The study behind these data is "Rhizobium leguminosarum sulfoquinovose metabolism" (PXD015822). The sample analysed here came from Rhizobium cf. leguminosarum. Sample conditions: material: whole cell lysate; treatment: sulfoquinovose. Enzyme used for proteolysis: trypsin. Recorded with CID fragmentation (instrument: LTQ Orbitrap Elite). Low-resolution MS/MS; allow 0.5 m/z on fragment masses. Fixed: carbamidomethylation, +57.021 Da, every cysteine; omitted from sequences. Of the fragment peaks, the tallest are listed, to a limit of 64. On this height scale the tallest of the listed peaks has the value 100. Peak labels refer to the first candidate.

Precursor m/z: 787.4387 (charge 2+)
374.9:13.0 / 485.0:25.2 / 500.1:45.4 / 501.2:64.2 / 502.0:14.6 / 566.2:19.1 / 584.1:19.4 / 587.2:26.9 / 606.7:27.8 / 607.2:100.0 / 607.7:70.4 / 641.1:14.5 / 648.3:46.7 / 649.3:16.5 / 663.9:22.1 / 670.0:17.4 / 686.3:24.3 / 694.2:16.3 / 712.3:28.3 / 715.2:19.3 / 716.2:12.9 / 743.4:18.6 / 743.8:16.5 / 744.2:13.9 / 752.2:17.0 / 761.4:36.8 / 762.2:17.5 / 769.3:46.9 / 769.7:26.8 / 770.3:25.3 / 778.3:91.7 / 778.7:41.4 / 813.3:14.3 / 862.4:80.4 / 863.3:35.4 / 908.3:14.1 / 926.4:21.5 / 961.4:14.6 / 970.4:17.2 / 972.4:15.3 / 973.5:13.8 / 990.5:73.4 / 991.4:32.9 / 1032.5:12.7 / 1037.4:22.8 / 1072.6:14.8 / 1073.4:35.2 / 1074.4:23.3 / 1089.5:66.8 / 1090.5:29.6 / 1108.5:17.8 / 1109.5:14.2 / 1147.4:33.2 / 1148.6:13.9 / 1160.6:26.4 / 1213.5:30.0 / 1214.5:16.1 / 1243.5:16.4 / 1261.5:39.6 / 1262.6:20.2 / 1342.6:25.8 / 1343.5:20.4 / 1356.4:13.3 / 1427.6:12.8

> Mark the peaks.
501.2: y5; 648.3: y6 +F; 761.4: y7 +L; 862.4: y8 +T; 990.5: y9 +Q; 1089.5: y10 +V; 1160.6: y11 +A; 1261.5: y12 +T; 743.8: y14^2 +PQ; 485.0: b5; 584.1: b6 +V; 712.3: b7 +Q; 813.3: b8 +T; 926.4: b9 +L; 1073.4: b10 +F; 1243.5: b12 +GL; 1342.6: b13 +V; 972.4: y9-H2O; 566.2: b6-H2O; 694.2: b7-H2O; 908.3: b9-H2O; 778.3: prec-H2O^2; 502.0: y5 M+1; 649.3: y6 M+1; 762.2: y7 M+1; 863.3: y8 M+1; 991.4: y9 M+1; 1074.4: b10 M+1; 1090.5: y10 M+1; 1262.6: y12 M+1; 1343.5: b13 M+1

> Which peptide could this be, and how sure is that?
SPQTAVQTLFGLVGR
Reliability: almost certain

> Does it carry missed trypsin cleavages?
It has none.